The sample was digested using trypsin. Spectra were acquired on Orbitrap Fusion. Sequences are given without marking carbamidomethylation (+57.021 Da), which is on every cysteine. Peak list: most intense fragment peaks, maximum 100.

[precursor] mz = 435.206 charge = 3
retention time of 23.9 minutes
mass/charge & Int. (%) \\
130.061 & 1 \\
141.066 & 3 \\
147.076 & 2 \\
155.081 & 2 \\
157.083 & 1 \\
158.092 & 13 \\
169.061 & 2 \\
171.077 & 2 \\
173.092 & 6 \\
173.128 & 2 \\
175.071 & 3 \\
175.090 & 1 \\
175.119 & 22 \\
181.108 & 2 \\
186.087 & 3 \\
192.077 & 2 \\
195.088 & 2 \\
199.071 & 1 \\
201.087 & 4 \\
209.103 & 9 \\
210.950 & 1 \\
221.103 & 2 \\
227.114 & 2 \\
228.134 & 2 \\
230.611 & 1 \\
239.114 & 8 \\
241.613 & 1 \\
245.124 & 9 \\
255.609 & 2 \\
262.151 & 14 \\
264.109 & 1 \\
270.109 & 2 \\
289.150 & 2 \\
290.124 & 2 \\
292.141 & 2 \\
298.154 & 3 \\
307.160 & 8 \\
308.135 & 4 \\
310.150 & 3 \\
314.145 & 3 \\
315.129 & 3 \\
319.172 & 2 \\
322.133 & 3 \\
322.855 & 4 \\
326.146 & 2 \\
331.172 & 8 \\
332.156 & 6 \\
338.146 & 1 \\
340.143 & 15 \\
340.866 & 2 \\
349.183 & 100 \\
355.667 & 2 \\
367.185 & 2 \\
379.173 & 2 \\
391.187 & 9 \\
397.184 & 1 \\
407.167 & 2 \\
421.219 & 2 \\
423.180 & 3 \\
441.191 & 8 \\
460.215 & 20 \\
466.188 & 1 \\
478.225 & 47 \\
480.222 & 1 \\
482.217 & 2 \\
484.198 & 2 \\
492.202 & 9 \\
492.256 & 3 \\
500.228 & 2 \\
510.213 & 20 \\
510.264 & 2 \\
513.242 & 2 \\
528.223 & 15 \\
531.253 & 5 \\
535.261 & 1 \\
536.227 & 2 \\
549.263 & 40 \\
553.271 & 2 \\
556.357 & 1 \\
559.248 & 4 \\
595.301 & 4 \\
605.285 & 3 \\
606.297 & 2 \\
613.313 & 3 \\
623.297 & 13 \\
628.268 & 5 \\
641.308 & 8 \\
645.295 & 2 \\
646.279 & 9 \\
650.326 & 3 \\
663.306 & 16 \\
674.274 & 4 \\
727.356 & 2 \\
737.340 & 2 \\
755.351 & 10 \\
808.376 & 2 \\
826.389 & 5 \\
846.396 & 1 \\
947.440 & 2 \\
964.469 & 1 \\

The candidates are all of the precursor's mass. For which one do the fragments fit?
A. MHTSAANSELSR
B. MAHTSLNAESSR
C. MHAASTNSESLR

MAHTSLNAESSR (B). Series b and y, matched ions: 3 for A, 14 for B and 3 for C.

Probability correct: 99%
Annotation: 147.076 int(SS-CO); 158.092 y1-NH3; 173.092 int(AE-CO); 175.071 int(SS); 175.090 a2; 175.119 y1; 181.108 int(AH-CO); 186.087 int(NA); 201.087 int(AE); 209.103 int(AH); 221.103 int(HT-H2O); 228.134 int(LN); 230.611 y4-H2O^2; 239.114 int(HT); 245.124 y2-NH3; 255.609 b5-H2O^2; 262.151 y2; 292.141 int(AHT-H2O); 308.135 int(HTS-H2O); 310.150 int(AHT); 315.129 int(NAE); 322.133 b3-H2O; 326.146 int(HTS); 331.172 y3-H2O; 332.156 y6^2; 340.143 b3; 349.183 y3; 397.184 int(AHTS); 423.180 b4-H2O; 441.191 b4; 460.215 y4-H2O; 478.225 y4; 500.228 a5; 510.213 b5-H2O; 528.223 b5; 531.253 y5-H2O; 549.263 y5; 613.313 a6; 623.297 b6-H2O; 641.308 b6; 645.295 y6-H2O; 646.279 y6-NH3; 663.306 y6; 727.356 a7; 737.340 b7-H2O; 755.351 b7; 808.376 b8-H2O; 826.389 b8; 846.396 y8-NH3; 947.440 y9-NH3; 964.469 y9